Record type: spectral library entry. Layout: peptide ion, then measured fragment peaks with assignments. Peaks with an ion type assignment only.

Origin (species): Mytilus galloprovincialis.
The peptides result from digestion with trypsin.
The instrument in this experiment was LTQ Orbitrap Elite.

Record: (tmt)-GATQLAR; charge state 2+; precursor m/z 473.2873
700.417 21.8 b5
672.422 10.4 a5
587.334 96.6 b4
569.324 10.5 b4-H2O
559.340 24.5 a4
459.276 44.6 b3
441.263 11.0 b3-H2O
431.280 9.9 a3
358.228 19.6 b2
330.234 10.8 a2
287.191 13.3 b1
230.170 80.2 whole tag
229.129 17.3 y2-NH3
175.119 100.0 y1
158.092 24.8 y1-NH3
112.087 8.8 imm(R-NH3)
101.071 8.7 imm(Q)
Estimated probability: 0.99

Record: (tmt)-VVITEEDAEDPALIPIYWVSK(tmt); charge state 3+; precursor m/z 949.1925
1121.652 100.0 y7
1015.544 78.7 b7
771.476 49.2 b5
748.454 31.7 y4
642.437 35.8 b4
562.376 47.2 y3
541.390 55.2 b3
463.308 66.5 y2
428.307 23.1 b2
376.275 23.5 y1
329.237 29.2 b1
301.243 19.3 a1
230.170 34.6 whole tag
213.087 21.6 internal-DP
211.144 42.0 internal-IP
183.149 40.4 internal-IP-CO
169.097 25.9 internal-PA
Estimated probability: 0.99

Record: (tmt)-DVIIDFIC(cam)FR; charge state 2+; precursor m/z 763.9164
932.525 15.1 b6
857.400 23.3 y6
785.463 100.0 b5
742.371 58.8 y5
670.435 17.4 b4
557.350 59.7 b3
465.191 22.8 y3-NH3
444.267 24.3 b2
416.272 26.2 a2
345.198 64.6 b1
322.188 21.1 y2
230.171 25.5 whole tag
175.120 16.7 y1
133.043 19.9 imm(C(cam))
120.081 45.1 imm(F)
Estimated probability: 0.99